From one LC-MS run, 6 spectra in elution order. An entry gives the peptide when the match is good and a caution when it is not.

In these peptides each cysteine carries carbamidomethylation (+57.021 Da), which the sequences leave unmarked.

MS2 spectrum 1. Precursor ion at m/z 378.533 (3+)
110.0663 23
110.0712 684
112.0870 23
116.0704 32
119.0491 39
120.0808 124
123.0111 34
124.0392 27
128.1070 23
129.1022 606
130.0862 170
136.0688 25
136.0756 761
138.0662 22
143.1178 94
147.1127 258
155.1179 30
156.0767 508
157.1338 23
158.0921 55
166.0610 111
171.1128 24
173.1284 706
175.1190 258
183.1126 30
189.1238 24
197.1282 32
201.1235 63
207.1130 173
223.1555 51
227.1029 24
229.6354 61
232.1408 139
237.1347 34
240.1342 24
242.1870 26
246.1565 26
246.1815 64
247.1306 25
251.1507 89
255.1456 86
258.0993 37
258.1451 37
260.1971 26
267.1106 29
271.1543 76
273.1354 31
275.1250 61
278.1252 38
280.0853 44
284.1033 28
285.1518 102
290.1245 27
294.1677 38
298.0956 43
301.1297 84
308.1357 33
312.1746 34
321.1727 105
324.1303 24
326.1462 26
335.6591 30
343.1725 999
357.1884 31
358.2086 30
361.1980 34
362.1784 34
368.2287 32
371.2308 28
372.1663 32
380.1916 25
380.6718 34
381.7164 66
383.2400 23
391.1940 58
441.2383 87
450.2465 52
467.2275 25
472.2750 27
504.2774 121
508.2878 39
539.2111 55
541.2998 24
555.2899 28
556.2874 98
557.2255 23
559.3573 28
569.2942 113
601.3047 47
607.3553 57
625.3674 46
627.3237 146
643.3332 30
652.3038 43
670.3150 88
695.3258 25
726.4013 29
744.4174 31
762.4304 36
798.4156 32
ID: YGLKDGDHVK selected as M+2
Confidence: leaning, 75%
Peak labels: y1 = 147.11 | y2 = 246.18 | y3 = 383.24 | y5 = 555.29 | y6 = 670.32 | y6++ = 335.66 | y7 = 798.42 | y1-H2O = 129.10 | y1-NH3 = 130.09 | y6-H2O = 652.30 | y7-NH3++ = 391.19 | Imm-H = 110.07 | Imm-Y = 136.08

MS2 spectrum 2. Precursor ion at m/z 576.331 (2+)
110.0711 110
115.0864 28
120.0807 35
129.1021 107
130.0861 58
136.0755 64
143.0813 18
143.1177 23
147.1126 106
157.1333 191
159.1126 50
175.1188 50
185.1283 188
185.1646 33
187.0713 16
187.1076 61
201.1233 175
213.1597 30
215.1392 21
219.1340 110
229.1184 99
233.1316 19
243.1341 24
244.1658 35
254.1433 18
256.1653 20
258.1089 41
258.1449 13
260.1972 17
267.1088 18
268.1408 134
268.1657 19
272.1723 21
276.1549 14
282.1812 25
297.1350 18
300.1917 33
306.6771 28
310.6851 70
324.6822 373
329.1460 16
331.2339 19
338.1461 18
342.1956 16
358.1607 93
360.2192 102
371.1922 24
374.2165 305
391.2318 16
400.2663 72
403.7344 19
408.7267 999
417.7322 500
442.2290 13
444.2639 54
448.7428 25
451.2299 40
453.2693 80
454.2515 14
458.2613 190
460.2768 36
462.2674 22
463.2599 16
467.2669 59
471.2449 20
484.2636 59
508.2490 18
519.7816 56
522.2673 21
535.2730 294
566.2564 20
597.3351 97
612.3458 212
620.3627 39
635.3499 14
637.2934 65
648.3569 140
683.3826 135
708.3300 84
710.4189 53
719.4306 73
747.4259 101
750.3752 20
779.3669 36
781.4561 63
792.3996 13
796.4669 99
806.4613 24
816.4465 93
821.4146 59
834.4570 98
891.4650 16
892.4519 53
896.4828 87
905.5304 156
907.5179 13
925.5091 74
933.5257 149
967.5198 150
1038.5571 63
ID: LAADALHEAIK
Confidence: fairly confident, 90%
Peak labels: y1 = 147.11 | y2 = 260.20 | y3 = 331.23 | y4 = 460.28 | y5 = 597.34 | y6 = 710.42 | y7 = 781.46 | y7++ = 391.23 | y8 = 896.48 | y8++ = 448.74 | y9 = 967.52 | y9++ = 484.26 | y10 = 1038.56 | y10++ = 519.78 | b2 = 185.13 | b3 = 256.17 | b4 = 371.19 | b5 = 442.23 | b8 = 821.41 | b9 = 892.45 | y1-H2O = 129.10 | y1-NH3 = 130.09 | a2 = 157.13 | Imm-H = 110.07

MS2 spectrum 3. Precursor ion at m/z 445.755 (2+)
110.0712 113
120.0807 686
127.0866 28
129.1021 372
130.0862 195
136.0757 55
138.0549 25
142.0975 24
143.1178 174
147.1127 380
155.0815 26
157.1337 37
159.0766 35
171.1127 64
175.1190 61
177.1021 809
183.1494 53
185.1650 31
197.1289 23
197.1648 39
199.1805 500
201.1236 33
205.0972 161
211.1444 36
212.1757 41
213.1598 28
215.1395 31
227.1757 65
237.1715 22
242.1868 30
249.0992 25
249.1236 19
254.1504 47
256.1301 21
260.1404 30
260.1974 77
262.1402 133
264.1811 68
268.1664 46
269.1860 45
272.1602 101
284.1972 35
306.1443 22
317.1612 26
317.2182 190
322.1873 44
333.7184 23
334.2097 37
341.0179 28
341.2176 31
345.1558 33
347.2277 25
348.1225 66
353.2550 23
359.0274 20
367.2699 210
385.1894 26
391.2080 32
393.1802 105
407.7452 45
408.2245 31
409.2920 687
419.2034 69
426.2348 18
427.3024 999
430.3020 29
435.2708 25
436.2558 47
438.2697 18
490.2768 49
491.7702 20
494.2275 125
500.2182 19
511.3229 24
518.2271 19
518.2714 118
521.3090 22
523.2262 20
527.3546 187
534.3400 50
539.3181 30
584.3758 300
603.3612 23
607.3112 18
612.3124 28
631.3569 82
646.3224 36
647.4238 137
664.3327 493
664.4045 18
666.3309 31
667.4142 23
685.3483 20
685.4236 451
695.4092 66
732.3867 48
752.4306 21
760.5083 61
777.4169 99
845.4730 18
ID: LIGLTMDK
Confidence: confident, 99%
Peak labels: y1 = 147.11 | y2 = 262.14 | y3 = 393.18 | y4 = 494.23 | y5 = 607.31 | y6 = 664.33 | y7 = 777.42 | b2 = 227.18 | b3 = 284.20 | y1-H2O = 129.10 | y1-NH3 = 130.09 | y6-H2O = 646.32 | a2 = 199.18 | internal GLT-H2O = 254.15 | internal GLT = 272.16 | internal TMD = 348.12

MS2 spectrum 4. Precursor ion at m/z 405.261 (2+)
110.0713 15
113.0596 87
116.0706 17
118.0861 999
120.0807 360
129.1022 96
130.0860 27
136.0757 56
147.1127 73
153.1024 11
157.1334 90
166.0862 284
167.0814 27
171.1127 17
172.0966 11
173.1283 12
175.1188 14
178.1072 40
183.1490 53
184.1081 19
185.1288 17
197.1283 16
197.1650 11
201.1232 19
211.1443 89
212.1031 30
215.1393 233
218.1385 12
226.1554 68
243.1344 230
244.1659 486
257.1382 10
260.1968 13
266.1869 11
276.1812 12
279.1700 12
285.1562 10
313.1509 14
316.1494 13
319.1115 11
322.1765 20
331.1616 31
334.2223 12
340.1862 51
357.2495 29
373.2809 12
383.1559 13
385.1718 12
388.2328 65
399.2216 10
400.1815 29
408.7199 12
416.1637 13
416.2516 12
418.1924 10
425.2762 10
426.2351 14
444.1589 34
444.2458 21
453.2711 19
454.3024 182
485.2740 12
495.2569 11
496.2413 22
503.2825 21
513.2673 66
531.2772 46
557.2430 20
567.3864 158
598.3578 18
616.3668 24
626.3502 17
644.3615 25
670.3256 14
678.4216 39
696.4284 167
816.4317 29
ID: IPLEPKL
Confidence: tentative, 50%
Peak labels: y2 = 260.20 | y3 = 357.25 | y6 = 696.43 | b2 = 211.14 | b4 = 453.27 | b6 = 678.42 | a2 = 183.15 | a4 = 425.28

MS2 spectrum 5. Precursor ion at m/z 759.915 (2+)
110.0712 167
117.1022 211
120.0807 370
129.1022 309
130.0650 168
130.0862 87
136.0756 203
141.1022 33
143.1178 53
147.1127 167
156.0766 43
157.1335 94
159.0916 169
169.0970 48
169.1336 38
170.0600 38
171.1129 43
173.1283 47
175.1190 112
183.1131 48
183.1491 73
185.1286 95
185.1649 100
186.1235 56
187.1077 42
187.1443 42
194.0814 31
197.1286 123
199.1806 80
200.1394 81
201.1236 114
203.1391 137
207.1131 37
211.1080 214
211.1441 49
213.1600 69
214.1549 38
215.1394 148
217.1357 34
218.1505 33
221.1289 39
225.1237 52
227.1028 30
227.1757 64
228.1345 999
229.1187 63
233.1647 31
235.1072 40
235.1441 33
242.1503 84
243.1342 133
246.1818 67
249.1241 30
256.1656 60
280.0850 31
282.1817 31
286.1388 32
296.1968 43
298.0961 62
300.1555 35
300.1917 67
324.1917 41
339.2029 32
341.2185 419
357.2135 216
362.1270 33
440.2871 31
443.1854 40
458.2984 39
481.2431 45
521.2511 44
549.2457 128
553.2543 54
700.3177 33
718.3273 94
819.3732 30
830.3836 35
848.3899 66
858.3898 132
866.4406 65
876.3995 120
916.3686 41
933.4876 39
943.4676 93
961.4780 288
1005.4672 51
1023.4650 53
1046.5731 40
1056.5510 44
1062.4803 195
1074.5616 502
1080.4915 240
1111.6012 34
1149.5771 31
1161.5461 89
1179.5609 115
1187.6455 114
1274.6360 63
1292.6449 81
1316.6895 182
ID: TFYHPTTLLIEIA
Confidence: confident, 99%
Peak labels: y2 = 203.14 | b2 = 249.12 | b4 = 549.25 | b7 = 848.39 | b8 = 961.48 | b8++ = 481.24 | b9 = 1074.56 | b10 = 1187.65 | b11 = 1316.69 | y2-H2O = 185.13 | b7-H2O = 830.38 | b8-H2O = 943.47 | b9-H2O = 1056.55 | a2 = 221.13 | a4 = 521.25 | a8 = 933.49 | a9 = 1046.57 | internal PTT = 300.16 | Imm-H = 110.07 | Imm-F = 120.08 | Imm-Y = 136.08

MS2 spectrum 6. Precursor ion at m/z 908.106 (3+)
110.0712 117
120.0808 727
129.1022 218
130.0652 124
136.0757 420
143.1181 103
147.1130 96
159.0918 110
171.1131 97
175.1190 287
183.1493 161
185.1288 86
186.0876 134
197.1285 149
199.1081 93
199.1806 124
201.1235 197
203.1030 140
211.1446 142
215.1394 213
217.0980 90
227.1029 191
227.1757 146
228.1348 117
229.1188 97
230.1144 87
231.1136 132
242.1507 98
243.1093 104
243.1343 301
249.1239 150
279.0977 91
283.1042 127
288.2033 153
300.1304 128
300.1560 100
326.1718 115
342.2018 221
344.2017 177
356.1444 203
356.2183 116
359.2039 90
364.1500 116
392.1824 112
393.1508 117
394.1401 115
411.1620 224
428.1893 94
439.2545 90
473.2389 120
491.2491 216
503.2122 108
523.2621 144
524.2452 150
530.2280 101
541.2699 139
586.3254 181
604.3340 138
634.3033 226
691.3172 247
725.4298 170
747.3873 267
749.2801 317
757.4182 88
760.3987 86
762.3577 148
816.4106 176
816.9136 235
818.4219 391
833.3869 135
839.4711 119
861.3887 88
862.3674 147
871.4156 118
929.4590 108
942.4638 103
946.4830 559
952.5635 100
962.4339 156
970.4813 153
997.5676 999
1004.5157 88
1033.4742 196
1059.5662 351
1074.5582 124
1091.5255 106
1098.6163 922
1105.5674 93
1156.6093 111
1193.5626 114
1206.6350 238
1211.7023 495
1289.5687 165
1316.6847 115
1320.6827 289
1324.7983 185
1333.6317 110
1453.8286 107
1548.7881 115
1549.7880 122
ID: EN(deam)RLEDIVTFDLELAEAAGECGLR selected as M+1
Confidence: leaning, 75%
Peak labels: y1 = 175.12 | y2 = 288.20 | y5 = 634.30 | y6 = 691.32 | y7 = 762.36 | y8 = 833.39 | y9 = 962.43 | y10 = 1033.47 | b7 = 871.42 | b8 = 970.48 | b11 = 1333.63 | b4-NH3++ = 249.12 | Imm-F = 120.08

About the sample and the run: Proteolytic enzyme: trypsin. Data were collected with HCD fragmentation on Orbitrap Exploris 480.